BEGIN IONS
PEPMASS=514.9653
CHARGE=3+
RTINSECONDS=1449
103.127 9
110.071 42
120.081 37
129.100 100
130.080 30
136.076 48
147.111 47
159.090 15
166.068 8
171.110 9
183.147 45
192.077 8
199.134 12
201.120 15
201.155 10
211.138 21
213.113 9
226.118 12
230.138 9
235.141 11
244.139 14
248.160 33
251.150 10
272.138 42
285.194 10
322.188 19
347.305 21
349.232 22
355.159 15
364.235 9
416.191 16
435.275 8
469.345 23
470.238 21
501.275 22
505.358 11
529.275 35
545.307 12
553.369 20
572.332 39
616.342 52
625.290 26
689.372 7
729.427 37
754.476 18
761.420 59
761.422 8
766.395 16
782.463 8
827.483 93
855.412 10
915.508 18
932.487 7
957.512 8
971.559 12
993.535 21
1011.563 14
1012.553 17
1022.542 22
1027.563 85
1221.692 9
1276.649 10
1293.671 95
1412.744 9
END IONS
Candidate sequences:
1. AHIIHPLPQEFIK: 90%
Precursor mass error: +1.4 ppm
Matched intensity: 19%
Backbone bonds with an ion: 5 of 12
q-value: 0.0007
Observed mass: 1541.874 Da
Interpreted peaks: 110.071: Imm-H, 120.081: Imm-F, 147.111: y(1), 322.188: b(3), 435.275: b(4), 572.332: b(5), 754.476: a(7), 761.420: y(6), 782.463: b(7), 971.559: y(8), 1221.692: y(10)

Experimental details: The proteins had been digested by trypsin.